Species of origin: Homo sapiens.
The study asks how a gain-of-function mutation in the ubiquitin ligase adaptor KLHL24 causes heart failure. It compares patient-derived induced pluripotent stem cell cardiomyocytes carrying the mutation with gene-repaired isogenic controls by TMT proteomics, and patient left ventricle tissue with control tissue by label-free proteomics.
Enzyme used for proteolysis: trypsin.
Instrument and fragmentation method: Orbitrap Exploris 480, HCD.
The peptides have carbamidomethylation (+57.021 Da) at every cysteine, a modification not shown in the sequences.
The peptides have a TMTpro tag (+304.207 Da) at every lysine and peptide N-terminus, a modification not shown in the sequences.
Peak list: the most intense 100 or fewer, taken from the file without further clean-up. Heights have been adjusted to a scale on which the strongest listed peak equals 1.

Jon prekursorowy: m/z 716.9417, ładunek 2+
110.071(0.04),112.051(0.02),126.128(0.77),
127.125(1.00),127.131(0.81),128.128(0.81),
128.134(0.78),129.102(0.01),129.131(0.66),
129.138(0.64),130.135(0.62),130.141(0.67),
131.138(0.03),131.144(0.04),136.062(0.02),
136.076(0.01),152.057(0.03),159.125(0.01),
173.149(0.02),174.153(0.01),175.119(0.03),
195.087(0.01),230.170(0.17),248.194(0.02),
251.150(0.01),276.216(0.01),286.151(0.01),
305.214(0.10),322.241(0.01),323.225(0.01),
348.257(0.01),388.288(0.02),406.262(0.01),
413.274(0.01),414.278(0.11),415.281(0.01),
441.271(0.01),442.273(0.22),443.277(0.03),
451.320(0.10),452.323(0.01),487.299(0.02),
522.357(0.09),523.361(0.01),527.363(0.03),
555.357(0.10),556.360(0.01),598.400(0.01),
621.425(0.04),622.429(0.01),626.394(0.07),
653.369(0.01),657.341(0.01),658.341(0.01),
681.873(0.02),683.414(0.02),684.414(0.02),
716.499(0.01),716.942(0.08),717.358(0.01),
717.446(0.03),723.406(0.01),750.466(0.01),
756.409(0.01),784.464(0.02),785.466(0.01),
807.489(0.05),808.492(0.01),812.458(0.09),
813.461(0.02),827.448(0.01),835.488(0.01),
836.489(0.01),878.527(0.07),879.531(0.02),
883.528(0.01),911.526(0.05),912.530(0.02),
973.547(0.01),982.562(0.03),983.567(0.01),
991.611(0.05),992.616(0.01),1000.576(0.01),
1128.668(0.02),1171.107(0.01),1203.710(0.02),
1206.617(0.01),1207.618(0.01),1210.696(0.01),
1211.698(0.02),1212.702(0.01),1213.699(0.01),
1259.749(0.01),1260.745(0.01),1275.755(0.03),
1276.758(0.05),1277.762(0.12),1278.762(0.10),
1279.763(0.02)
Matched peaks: 451.320 y1; 522.357 y2; 621.425 y3; 750.466 y4; 807.489 y5; 878.527 y6; 991.611 y7; 442.273 b1; 555.357 b2; 626.394 b3; 683.414 b4; 812.458 b5; 911.526 b6; 982.562 b7; 487.299 y7-H2O 2+; 414.278 a1; 527.363 a2; 598.400 a3; 784.464 a5; 883.528 a6; 716.942 prec 2+; 110.071 imm H; 305.214 cleaved tag; 126.128 tag reporter; 127.125 tag reporter; 127.131 tag reporter; 128.128 tag reporter; 128.134 tag reporter; 129.131 tag reporter; 129.138 tag reporter; 130.135 tag reporter; 130.141 tag reporter; 131.138 tag reporter; 131.144 tag reporter; 415.281 a1 iso1; 443.277 b1 iso1; 452.323 y1 iso1; 523.361 y2 iso1; 556.360 b2 iso1; 622.429 y3 iso1; 684.414 b4 iso1; 717.446 prec 2+ iso1; 785.466 a5 iso1; 808.492 y5 iso1; 813.461 b5 iso1; 879.531 y6 iso1; 912.530 b6 iso1; 983.567 b7 iso1; 992.616 y7 iso1
Ranking:
- HLAGEVAK [99%]
Chemical formula: C52[13C]14H111N13[15N]4O17
Monoisotopic mass: 1431.8695 Da
Mass error: -0.5 ppm
Backbone bonds with an ion: 7 of 7
Protein's organism: Homo sapiens
Residues the ladder does not order: none